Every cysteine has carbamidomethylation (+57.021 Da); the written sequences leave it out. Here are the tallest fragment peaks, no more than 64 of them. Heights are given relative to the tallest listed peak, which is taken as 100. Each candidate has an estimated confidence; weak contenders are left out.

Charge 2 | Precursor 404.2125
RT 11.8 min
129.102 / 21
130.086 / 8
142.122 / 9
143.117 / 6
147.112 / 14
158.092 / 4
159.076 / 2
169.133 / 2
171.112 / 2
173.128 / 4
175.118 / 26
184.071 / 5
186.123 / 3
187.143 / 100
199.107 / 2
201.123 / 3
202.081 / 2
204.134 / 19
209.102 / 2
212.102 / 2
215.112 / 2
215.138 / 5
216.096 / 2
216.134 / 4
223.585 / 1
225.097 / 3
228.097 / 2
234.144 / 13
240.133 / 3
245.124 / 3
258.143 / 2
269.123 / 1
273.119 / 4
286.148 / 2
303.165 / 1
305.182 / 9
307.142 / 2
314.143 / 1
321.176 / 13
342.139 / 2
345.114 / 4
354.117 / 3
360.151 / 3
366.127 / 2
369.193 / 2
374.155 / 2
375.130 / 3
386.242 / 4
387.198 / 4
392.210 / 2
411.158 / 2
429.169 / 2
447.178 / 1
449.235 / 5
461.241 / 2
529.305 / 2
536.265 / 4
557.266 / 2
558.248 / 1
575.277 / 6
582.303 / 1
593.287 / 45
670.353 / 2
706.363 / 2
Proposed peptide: TIGSGASSK - 0.99
Elemental formula: C32H58N10O14
Monoisotopic mass: 806.4134 Da
Mass error: -3.6 ppm
Explained intensity: 65%
Taxon: Mus musculus
Neutral mass: 806.410 Da
Peaks accounted for:
129.102 / 21 "y1-H2O"
130.086 / 8 "y1-NH3"
142.122 / 9 "?"
143.117 / 6 "internal-IG-CO"
147.112 / 14 "y1"
158.092 / 4 "?"
159.076 / 2 "internal-AS"
169.133 / 2 "?"
171.112 / 2 "internal-IG"
173.128 / 4 "?"
175.118 / 26 "?"
184.071 / 5 "internal-GSG-H2O"
186.123 / 3 "?"
187.143 / 100 "a2"
199.107 / 2 "?"
201.123 / 3 "?"
202.081 / 2 "internal-GSG"
204.134 / 19 "?"
209.102 / 2 "?"
212.102 / 2 "?"
215.112 / 2 "?"
215.138 / 5 "b2"
216.096 / 2 "internal-SGA"
216.134 / 4 "y2-H2O"
223.585 / 1 "?"
225.097 / 3 "?"
228.097 / 2 "?"
234.144 / 13 "y2"
240.133 / 3 "internal-IGS-H2O"
245.124 / 3 "?"
258.143 / 2 "internal-IGS"
269.123 / 1 "?"
273.119 / 4 "internal-GSGA"
286.148 / 2 "?"
303.165 / 1 "y3-H2O"
305.182 / 9 "?"
307.142 / 2 "?"
314.143 / 1 "?"
321.176 / 13 "y3"
342.139 / 2 "?"
345.114 / 4 "?"
354.117 / 3 "?"
360.151 / 3 "?"
366.127 / 2 "?"
369.193 / 2 "?"
374.155 / 2 "?"
375.130 / 3 "?"
386.242 / 4 "?"
387.198 / 4 "?"
392.210 / 2 "y4"
411.158 / 2 "?"
429.169 / 2 "?"
447.178 / 1 "?"
449.235 / 5 "y5"
461.241 / 2 "?"
529.305 / 2 "?"
536.265 / 4 "y6"
557.266 / 2 "?"
558.248 / 1 "?"
575.277 / 6 "y7-H2O"
582.303 / 1 "?"
593.287 / 45 "y7"
670.353 / 2 "?"
706.363 / 2 "y8"

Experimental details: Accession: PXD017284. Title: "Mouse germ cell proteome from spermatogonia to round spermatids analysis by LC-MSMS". Source species: Mus musculus. The sample: material: male germ cells; fraction: fraction 1. Digestion: trypsin. Instrument: Q Exactive HF; fragmentation: HCD.